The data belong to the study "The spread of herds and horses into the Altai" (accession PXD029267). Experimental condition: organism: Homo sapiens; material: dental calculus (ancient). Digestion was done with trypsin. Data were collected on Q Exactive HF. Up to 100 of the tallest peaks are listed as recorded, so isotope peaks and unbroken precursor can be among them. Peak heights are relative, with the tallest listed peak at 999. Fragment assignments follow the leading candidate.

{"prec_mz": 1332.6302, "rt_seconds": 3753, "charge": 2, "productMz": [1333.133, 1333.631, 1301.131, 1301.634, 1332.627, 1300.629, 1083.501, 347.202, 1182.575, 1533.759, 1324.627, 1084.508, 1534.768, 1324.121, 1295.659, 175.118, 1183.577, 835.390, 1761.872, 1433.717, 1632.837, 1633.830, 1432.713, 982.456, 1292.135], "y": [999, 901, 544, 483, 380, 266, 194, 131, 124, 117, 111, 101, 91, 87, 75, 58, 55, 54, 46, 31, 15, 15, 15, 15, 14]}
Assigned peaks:
m/z 1333.133: precursor²⁺ isotope
m/z 1333.631: precursor²⁺ 2nd isotope
m/z 1301.131: precursor-CH4SO²⁺ isotope
m/z 1301.634: precursor-CH4SO²⁺ 2nd isotope
m/z 1332.627: precursor²⁺
m/z 1300.629: precursor-CH4SO²⁺
m/z 1083.501: y10
m/z 347.202: y3
m/z 1182.575: y11
m/z 1533.759: y14
m/z 1324.627: precursor-NH3²⁺ isotope
m/z 1084.508: y10 isotope
m/z 1534.768: y14 isotope
m/z 1324.121: precursor-NH3²⁺
m/z 1295.659: y12
m/z 175.118: y1
m/z 1183.577: y11 isotope
m/z 835.390: y8
m/z 1632.837: y15
m/z 1633.830: y15 isotope
m/z 1432.713: y13
m/z 982.456: y9
Putative IDs:
  AAAEM(+15.99)GEQLDVTHLVTFTQSGDTAR 90%
Modifications: oxidation on M5
Error: -1.4 ppm
Explained intensity: 98%
Cleavages seen: 10 of 24
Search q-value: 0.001
Precursor neutral mass: 2663.246 Da